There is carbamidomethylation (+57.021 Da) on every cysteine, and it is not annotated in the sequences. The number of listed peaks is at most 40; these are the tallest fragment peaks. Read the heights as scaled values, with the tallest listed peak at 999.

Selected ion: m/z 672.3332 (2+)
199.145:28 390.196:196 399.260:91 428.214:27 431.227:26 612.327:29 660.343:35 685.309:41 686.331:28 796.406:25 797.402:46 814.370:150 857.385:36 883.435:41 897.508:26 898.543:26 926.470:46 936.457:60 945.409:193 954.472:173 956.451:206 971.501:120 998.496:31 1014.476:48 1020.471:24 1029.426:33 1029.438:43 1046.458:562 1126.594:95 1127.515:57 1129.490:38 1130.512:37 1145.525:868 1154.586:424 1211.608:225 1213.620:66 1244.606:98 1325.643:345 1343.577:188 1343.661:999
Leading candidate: VVVTMEHSAK(lac)GN
Confidence in the match: 90%
Elemental formula: C56H94N16O20S | Explained intensity: 74% | Bonds covered: 10 of 11 | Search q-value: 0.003 | Protein match: Succinyl-CoA:3-ketoacid coenzyme A transferase 1, mitochondrial (Oxct1, Q9D0K2) | Protein positions: 437-448 | Protein's organism: Mus musculus | Precursor neutral mass: 1342.652 Da | Residues the ladder does not order: E6-H7
Ions assigned: 199.145 = b2 | 390.196 = y3 | 399.260 = b4 | 796.406 = b7 | 814.370 = y7 | 883.435 = b8 | 936.457 = b9-H2O | 945.409 = y8 | 954.472 = b9 | 1029.426 = y9-NH3 | 1046.458 = y9 | 1126.594 = a10 | 1127.515 = y10-H2O | 1145.525 = y10 | 1154.586 = b10 | 1211.608 = b11 | 1244.606 = y11 | 1343.661 = p

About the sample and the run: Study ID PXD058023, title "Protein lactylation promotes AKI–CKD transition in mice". The sample analysed here came from Mus musculus. The sample: material: kidney. Digestion enzyme: trypsin. Acquired on timsTOF Pro. The software merged each recognised isotope cluster into one peak at charge 1.